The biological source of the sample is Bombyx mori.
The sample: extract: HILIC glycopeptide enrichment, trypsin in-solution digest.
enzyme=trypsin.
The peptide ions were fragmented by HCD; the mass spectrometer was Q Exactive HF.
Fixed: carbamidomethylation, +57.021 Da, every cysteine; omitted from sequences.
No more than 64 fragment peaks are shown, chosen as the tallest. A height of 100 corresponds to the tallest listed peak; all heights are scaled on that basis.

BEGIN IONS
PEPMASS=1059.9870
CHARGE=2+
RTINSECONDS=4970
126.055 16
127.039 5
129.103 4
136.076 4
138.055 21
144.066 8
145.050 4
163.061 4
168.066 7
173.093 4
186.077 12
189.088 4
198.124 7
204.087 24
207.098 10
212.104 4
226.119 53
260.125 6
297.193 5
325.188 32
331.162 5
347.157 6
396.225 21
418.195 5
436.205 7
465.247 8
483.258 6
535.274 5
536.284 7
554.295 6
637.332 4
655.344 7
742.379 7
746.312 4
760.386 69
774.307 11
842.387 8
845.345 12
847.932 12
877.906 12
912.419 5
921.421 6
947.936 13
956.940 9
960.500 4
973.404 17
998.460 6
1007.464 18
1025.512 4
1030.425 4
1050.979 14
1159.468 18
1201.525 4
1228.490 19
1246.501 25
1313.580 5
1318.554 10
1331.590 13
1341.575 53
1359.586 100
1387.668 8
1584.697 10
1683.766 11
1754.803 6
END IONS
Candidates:
1. ADETGYHAQGESIPQVASATS, 0.99
Mods: none
Elemental formula: C88H135N25O36
Calculated mass: 2117.9502 Da
Mass error: +4.4 ppm
Backbone bonds with an ion: 13 of 20
Observed mass: 2117.959 Da
Stretches of unproven order: A1-H7, P14-Q15
Identified fragments: 136.076 immonium Y, 173.093 internal AT, 189.088 y(2)-H2O, 198.124 internal PQ-CO, 207.098 y(2), 226.119 internal PQ, 260.125 y(3)-H2O, 325.188 internal PQV, 331.162 internal ASAT, 347.157 y(4)-H2O, 396.225 internal PQVA, 418.195 y(5)-H2O, 436.205 y(5), 483.258 internal PQVAS, 535.274 y(6), 554.295 internal PQVASA, 742.379 y(8)-H2O, 746.312 a(7), 760.386 y(8), 774.307 b(7), 842.387 b(16)^2+, 845.345 b(8), 877.906 b(17)^2+, 912.419 b(18)-H2O^2+, 921.421 b(18)^2+, 947.936 b(19)-H2O^2+, 956.940 b(19)^2+, 960.500 y(10), 973.404 b(9), 998.460 b(20)-H2O^2+, 1007.464 b(20)^2+, 1030.425 b(10), 1050.979 precursor-H2O^2+, 1159.468 b(11), 1228.490 b(12)-H2O, 1246.501 b(12), 1331.590 a(13), 1341.575 b(13)-H2O, 1359.586 b(13), 1584.697 b(15), 1683.766 b(16), 1754.803 b(17)